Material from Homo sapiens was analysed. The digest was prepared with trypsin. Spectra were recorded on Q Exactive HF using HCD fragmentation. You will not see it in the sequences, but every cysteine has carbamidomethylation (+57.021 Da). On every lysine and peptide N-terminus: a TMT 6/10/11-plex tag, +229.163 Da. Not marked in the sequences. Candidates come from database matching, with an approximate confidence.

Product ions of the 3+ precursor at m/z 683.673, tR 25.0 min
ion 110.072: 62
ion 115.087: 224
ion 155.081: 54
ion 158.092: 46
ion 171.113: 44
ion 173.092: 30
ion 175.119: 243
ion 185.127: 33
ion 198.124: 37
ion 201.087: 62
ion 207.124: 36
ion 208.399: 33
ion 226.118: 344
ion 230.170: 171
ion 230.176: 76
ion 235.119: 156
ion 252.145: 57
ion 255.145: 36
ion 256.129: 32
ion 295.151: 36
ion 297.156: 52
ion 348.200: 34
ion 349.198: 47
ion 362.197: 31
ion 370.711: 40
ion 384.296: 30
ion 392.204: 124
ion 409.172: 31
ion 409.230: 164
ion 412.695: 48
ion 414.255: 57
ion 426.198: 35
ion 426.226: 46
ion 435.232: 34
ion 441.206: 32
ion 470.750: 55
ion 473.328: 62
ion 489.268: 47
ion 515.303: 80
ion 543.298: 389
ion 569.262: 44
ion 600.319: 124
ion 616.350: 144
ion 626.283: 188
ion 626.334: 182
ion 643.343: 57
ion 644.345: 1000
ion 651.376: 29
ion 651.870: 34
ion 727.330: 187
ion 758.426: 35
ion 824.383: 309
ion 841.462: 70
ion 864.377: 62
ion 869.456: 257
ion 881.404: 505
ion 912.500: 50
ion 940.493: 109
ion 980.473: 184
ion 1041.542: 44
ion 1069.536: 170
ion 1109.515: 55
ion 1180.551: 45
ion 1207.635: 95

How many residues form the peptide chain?
17 residues in total.

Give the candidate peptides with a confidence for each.
PSETPQAEVGPTGCPHR
ID confidence: secure, 99%

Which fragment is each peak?
immonium H (110.072), int(GP) (155.081), y1-NH3 (158.092), int(AE-CO) (173.092), y1 (175.119), int(PQ-CO) (198.124), int(AE) (201.087), int(PH-CO) (207.124), int(PQ) (226.118), cleaved tag (230.170), int(PH) (235.119), int(GPT) (256.129), y2-NH3 (295.151), int(PQA) (297.156), y3-NH3 (392.204), y3 (409.230), y7++ (412.695), b2 (414.255), int(PQAE) (426.198), y8++ (441.206), a3 (515.303), b3 (543.298), y4 (569.262), a4 (616.350), y5 (626.283), b4-H2O (626.334), b4 (644.345), y6 (727.330), y7 (824.383), a6 (841.462), y8-NH3 (864.377), b6 (869.456), y8 (881.404), a7 (912.500), b7 (940.493), y9 (980.473), a8 (1041.542), b8 (1069.536), y10 (1109.515), y11 (1180.551)

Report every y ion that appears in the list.
y1, y3, y4, y5, y6, y7, y8, y9, y10 and y11.

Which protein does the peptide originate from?
Cystathionine beta-synthase (CBS, P35520), residues 2 to 18.